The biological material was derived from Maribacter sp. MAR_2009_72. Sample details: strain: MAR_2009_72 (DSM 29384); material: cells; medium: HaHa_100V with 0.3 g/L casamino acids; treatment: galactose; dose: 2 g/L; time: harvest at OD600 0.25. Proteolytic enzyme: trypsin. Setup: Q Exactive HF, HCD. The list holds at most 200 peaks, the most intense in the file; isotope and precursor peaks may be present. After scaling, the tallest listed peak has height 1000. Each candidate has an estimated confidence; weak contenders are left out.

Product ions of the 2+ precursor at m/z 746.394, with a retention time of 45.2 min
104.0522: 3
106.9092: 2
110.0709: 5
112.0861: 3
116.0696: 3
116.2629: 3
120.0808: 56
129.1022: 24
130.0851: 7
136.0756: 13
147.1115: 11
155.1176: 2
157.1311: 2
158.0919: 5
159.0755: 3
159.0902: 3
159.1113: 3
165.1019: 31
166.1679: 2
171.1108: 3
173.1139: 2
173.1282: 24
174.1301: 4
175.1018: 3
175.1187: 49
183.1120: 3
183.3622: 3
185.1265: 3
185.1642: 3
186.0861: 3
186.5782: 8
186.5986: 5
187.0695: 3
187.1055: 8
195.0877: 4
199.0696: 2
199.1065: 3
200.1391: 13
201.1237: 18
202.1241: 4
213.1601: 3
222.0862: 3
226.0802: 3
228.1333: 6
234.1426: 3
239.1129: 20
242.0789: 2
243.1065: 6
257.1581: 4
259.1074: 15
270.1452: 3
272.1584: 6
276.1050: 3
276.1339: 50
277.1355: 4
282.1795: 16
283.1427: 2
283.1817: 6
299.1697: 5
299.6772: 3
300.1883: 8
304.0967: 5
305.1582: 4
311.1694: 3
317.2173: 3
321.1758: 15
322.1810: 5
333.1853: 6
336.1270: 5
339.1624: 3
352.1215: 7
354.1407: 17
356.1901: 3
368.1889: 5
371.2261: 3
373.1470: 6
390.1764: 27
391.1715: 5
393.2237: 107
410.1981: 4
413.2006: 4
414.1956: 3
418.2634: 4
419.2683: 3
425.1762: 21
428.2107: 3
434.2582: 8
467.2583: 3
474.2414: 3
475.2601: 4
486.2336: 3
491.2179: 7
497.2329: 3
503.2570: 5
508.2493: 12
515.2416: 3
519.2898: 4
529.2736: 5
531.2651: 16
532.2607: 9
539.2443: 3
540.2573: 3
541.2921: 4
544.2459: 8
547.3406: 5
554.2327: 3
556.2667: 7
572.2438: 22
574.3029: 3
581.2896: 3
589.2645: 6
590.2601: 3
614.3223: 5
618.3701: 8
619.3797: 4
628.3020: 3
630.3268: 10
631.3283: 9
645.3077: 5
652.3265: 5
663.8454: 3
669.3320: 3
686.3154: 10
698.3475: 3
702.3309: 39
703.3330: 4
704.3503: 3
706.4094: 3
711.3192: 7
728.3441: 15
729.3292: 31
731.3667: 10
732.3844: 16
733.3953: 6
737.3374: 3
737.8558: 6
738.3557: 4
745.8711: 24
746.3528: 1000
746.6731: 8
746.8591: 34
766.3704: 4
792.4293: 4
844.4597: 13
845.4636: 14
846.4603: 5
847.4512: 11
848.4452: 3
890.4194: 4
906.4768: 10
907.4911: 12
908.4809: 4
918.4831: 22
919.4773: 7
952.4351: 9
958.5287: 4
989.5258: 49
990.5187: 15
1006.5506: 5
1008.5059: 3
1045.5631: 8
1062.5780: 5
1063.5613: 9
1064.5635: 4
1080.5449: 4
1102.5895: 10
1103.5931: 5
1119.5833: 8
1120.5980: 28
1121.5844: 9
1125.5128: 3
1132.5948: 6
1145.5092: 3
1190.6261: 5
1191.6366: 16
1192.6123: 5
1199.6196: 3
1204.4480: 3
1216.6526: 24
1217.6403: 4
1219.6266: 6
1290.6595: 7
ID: FQNIAANDALISSK [confident, 99%]
Modifications: none; Calculated monoisotopic mass: 1490.7729 Da; Intensity explained: 15%; Bond coverage: 11 of 13; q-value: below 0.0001; Neutral mass: 1490.773 Da; Residues the ladder does not order: F1-Q2, N7-D8
Peak annotations:
147.1115  y1
234.1426  y2
321.1758  y3
434.2582  y4
547.3406  y5
618.3701  y6
847.4512  y8
918.4831  y9
989.5258  y10
1102.5895  y11
1216.6526  y12
276.1339  b2
390.1764  b3
503.2570  b4
574.3029  b5
129.1022  y1-H2O
130.0851  y1-NH3
1199.6196  y12-NH3
663.8454  y13-H2O²⁺
259.1074  b2-NH3
373.1470  b3-NH3
486.2336  b4-NH3
628.3020  b6-NH3
475.2601  a4
299.1697  int NIA
356.1901  int QNI
414.1956  int NDAL
120.0808  immonium F
277.1355  b2 13C
322.1810  y3 13C
1103.5931  y11 13C